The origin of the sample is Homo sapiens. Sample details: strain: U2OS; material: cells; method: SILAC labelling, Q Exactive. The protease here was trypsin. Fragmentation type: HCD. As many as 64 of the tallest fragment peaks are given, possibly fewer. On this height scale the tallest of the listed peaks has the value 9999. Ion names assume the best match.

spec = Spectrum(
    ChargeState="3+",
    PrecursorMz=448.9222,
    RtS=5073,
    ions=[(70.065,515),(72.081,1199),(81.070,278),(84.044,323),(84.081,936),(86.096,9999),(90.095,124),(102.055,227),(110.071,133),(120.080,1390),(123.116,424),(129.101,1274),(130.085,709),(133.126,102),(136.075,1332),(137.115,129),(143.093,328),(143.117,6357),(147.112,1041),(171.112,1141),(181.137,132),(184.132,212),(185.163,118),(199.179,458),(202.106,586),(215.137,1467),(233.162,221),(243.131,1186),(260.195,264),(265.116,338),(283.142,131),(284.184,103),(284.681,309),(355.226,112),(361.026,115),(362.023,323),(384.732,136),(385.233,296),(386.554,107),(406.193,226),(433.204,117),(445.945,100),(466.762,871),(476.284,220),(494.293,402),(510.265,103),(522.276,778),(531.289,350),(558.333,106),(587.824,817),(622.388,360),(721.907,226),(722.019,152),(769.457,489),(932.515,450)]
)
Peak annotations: 84.04 imm(E-H2O); 84.08 imm(K-NH3); 86.10 imm(L/I); 102.06 imm(E); 120.08 imm(F); 129.10 y1-H2O; 130.09 y1-NH3; 136.08 imm(Y); 143.12 a2; 147.11 y1; 171.11 b2; 215.14 int. LE-CO; 243.13 int. LE; 260.20 y2; 385.23 y6²⁺; 406.19 int. LEY; 466.76 y7²⁺; 476.28 y4-H2O; 494.29 y4; 510.27 int. YFKA; 522.28 y8-H2O²⁺; 531.29 y8²⁺; 587.82 y9²⁺; 622.39 y5; 769.46 y6; 932.52 y7
Putative peptide: GLLEYFKAYIK
Reliability: 99%
Modified residues: none; Formula: C67H101N13O16; Monoisotopic mass: 1343.7489 Da; Matched intensity: 82%